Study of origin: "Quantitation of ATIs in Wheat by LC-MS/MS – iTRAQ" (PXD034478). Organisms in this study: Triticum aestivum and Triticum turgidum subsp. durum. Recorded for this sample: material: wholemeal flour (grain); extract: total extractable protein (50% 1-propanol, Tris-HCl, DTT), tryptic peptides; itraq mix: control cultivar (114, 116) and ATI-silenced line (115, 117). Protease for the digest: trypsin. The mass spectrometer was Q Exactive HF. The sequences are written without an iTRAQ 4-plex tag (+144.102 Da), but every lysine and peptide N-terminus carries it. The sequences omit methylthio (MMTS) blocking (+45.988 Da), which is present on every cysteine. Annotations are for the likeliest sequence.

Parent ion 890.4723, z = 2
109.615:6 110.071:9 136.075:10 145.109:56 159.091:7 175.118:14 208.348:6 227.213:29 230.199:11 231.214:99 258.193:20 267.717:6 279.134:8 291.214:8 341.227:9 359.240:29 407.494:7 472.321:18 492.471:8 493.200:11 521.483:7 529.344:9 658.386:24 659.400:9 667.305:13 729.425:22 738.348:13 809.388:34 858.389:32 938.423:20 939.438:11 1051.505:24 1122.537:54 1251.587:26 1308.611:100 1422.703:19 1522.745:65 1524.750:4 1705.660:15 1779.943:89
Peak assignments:
136.075,imm(Y)
145.109,intact tag
175.118,y1+
230.199,a1+
258.193,b1+
341.227,b2-H2O+
359.240,b2+
472.321,b3+
529.344,b4+
658.386,b5+
667.305,y7+
729.425,b6+
738.348,y8+
809.388,y9+
938.423,y10+
1051.505,y11+
1122.537,y12+
1251.587,y13+
1308.611,y14+
1522.745,y16+
Top hit: ITIGEALEAAGYSAGGR (confident)
Modifications: only the fixed ones
Formula: C74[13C]3H126N21[15N]O26
Precursor mass error: +0.9 ppm
Explained intensity: 59%
Cleavages seen: 11 of 16